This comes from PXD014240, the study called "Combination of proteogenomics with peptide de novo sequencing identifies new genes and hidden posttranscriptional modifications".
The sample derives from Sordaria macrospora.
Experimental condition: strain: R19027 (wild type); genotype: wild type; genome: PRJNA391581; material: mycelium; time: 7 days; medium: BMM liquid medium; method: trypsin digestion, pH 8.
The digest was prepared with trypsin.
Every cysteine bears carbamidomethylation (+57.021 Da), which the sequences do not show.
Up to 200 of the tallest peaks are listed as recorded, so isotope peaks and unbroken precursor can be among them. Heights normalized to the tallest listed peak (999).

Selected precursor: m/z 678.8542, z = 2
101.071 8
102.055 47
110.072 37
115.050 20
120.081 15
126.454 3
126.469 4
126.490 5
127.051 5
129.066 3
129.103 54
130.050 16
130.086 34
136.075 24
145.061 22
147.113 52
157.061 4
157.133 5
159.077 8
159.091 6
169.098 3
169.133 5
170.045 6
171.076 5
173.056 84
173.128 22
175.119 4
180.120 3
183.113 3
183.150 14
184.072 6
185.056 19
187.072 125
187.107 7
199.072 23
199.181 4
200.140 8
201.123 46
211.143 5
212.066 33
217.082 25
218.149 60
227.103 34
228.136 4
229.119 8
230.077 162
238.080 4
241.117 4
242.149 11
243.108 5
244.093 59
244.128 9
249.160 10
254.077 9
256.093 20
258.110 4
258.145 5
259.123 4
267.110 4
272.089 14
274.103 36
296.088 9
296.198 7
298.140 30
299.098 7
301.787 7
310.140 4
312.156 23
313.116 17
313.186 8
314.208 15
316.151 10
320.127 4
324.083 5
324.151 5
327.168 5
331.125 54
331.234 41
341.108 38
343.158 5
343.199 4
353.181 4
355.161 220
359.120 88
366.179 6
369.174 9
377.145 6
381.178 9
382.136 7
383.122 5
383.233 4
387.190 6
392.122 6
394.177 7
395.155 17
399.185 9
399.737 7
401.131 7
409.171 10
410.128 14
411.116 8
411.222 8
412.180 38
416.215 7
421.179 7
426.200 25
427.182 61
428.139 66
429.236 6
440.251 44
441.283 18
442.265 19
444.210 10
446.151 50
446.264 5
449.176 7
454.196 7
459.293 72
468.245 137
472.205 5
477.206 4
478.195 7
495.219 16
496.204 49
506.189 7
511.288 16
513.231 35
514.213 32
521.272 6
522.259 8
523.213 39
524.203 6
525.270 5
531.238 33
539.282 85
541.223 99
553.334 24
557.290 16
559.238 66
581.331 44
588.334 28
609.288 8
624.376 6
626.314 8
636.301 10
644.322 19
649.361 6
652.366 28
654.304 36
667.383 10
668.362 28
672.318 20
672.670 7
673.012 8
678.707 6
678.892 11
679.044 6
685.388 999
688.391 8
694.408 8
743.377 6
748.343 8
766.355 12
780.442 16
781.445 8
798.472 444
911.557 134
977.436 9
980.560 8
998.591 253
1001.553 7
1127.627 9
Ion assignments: y1 +K (147.113) | y2 +A (218.149) | y3 +I (331.234) | y4 +Q (459.293) | y5 +E (588.334) | y6 +P (685.388) | y6^2 (343.199) | y7 +L (798.472) | y7^2 (399.737) | y8 +L (911.557) | y9 +S (998.591) | y10 +E (1127.627) | b2 +DG (173.056) | b3 +G (230.077) | b4 +E (359.120) | b5 +S (446.151) | b6 +L (559.238) | b7 +L (672.318) | y1-H2O (129.103) | y1-NH3 (130.086) | y2-H2O (200.140) | y2-NH3 (201.123) | y3-NH3 (314.208) | y4-H2O (441.283) | y4-NH3 (442.265) | y6-H2O (667.383) | y6-NH3 (668.362) | b3-H2O (212.066) | b4-H2O (341.108) | b5-H2O (428.139) | b6-H2O (541.223) | b7-H2O (654.304) | a2 (145.061) | a4 (331.125) | a6 (531.238) | a7 (644.322) | GG internal (115.050) | GE-CO internal (159.077) | LP-CO internal (183.150) | GE internal (187.072) | ES-H2O internal (199.072) | LP internal (211.143) | ES internal (217.082) | PE internal (227.103) | QI internal (242.149) | GGE internal (244.093) | GES-H2O internal (256.093) | EQ internal (258.110) | GES internal (274.103) | QIA internal (313.186) | PEQ internal (355.161) | GESL internal (387.190) | LPEQ internal (468.245) | PEQIA internal (539.282) | imm Q (101.071) | imm E (102.055)
Sequences that fit:
  DGGESLLPEQIAK (99%)
Chemical formula: C58H97N15O22
Calculated mass: 1355.6933 Da
Matched intensity: 76%
Source protein: WIBG Mago-binding domain-containing protein (SMACR_02952, A0A8S8ZYI0)
Residues: 151-163
Organism: Sordaria macrospora
Residues the ladder does not order: D1-G2